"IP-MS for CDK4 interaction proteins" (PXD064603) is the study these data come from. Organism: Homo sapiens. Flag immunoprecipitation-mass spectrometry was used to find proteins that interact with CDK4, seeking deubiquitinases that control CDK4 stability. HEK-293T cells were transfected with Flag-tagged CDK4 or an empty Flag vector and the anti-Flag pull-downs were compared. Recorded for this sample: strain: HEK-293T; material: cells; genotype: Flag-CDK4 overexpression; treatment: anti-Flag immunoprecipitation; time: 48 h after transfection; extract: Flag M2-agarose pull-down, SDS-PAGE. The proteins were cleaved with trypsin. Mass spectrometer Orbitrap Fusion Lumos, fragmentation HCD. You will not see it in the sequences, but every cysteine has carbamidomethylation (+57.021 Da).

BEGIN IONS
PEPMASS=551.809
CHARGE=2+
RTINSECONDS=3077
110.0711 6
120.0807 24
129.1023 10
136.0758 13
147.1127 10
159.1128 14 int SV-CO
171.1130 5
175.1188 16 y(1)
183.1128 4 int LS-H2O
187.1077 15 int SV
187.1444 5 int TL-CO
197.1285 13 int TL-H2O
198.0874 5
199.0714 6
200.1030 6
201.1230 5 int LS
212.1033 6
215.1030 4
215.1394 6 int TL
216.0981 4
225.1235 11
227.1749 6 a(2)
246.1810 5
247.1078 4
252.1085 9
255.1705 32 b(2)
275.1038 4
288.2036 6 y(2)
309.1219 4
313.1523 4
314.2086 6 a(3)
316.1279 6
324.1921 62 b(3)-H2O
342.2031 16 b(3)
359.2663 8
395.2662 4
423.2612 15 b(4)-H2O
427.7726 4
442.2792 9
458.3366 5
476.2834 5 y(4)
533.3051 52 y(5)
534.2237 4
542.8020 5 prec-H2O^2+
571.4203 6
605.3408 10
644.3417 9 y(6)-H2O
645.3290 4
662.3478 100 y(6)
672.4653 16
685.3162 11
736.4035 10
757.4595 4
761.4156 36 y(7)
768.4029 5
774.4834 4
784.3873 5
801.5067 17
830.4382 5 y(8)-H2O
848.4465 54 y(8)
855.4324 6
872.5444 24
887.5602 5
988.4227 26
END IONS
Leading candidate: [Formyl]-LLSVEGSTLR [85%]; else anything else [15%]
Bond coverage: 7 of 9 | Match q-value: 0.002 | Species: Homo sapiens | Observed mass: 1101.603 Da | Order not shown by the fragments: L1-L2, S7-T8